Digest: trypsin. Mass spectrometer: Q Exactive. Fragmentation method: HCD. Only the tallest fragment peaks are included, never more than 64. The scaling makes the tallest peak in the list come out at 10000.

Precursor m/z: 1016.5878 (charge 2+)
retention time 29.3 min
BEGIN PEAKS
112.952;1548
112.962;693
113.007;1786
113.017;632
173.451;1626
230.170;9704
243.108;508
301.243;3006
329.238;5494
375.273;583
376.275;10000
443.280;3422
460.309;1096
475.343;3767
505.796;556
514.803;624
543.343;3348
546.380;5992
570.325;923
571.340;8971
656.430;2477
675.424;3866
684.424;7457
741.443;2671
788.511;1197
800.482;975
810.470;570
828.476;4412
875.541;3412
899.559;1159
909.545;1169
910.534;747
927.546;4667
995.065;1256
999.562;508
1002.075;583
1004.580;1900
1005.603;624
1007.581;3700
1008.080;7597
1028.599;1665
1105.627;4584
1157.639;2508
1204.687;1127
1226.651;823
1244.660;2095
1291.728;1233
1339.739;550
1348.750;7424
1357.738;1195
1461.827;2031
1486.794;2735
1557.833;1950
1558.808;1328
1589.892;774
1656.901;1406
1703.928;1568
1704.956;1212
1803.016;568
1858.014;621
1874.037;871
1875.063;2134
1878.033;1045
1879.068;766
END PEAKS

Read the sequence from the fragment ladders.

Precursor: m/z 1016.5878; charge: 2+; neutral mass: 2031.161 Da.

y ladder as read from the C-terminus, with water plus a proton (19.018) as the base:
y1 376.275: +357.257 = K(+229.16)
y2 475.343: +99.068 = V
y3 546.380: +71.037 = A
y4 675.424: +129.044 = E
y5 788.511: +113.087 = L/I
y6 875.541: +87.030 = S
y7 1004.580: +129.039 = E
y8 1105.627: +101.047 = T
y9 1204.687: +99.060 = V
y10 1291.728: +87.041 = S
y11 1348.750: +57.022 = G
y12 1461.827: +113.077 = L/I
y13 1589.892: +128.065 = Q
y14 1703.928: +114.036 = N
What remains between the final y ion and the whole peptide (MH+)? 328.24 = V with the terminal +229.16

b ions read from the N-terminal end; the starting point is a proton (1.007):
b1 329.238: +328.231 = V with the terminal +229.16
b2 443.280: +114.042 = N
b3 571.340: +128.060 = Q
b4 684.424: +113.084 = L/I
b5 741.443: +57.019 = G
b6 828.476: +87.033 = S
b7 927.546: +99.070 = V
b8 1028.599: +101.053 = T
b9 1157.639: +129.040 = E
b10 1244.660: +87.021 = S
b11 1357.738: +113.078 = L/I
b12 1486.794: +129.056 = E
b13 1557.833: +71.039 = A
b14 1656.901: +99.068 = V
Step from the last b ion to MH+ less water: 357.26 = K(+229.16)

For the matched peptide, [+229.1629]-VNQIGSVTESIEAVK[+229.1629], the calculated mass is 2031.162 Da. Note that the steps do not separate L from I.

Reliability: 0.99
Assignments: 230.17 is whole tag, 243.11 is internal NQ, 301.24 is a(1)+, 329.24 is b(1)+, 376.28 is y(1)+, 443.28 is b(2)+, 475.34 is y(2)+, 543.34 is a(3)+, 546.38 is y(3)+, 571.34 is b(3)+, 656.43 is a(4)+, 675.42 is y(4)+, 684.42 is b(4)+, 741.44 is b(5)+, 788.51 is y(5)+, 800.48 is a(6)+, 810.47 is b(6)-H2O+, 828.48 is b(6)+, 875.54 is y(6)+, 927.55 is b(7)+, 1004.58 is y(7)+, 1007.58 is prec-H2O++, 1008.08 is prec-NH3++, 1028.60 is b(8)+, 1105.63 is y(8)+, 1157.64 is b(9)+, 1204.69 is y(9)+, 1226.65 is b(10)-H2O+, 1244.66 is b(10)+, 1291.73 is y(10)+, 1339.74 is b(11)-H2O+, 1348.75 is y(11)+, 1357.74 is b(11)+, 1461.83 is y(12)+, 1486.79 is b(12)+, 1557.83 is b(13)+, 1589.89 is y(13)+, 1656.90 is b(14)+, 1703.93 is y(14)+